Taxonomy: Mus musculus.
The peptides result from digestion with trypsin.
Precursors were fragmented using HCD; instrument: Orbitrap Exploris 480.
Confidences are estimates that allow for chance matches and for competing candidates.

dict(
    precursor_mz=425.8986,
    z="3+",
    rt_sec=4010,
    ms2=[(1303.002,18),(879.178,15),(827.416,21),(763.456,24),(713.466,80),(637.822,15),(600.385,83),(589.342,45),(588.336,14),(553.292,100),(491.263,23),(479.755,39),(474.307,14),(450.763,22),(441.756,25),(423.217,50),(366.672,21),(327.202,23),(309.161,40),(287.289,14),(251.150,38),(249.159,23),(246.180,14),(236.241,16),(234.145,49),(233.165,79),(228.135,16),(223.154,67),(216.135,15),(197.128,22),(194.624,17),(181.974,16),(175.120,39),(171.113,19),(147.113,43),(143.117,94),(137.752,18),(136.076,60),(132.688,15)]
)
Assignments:
mz,ion
143.117,a2+
171.113,b2+
175.120,y1+
194.624,y3++
309.161,y5++
366.672,y6++
423.217,y7++
479.755,y8++
553.292,y9++
827.416,y7-H2O+
Candidate sequences:
  AVFILDNDGRR	99%
Modified residues: none | Chemical formula: C55H90N18O17 | Theoretical neutral mass: 1274.6731 Da | Protein: Coatomer subunit zeta-2 (Copz2, Q9JHH9) | Protein positions: 43-53 | Measured neutral mass: 1274.674 Da | Order not shown by the fragments: A1-V2, N7-D8, G9-R10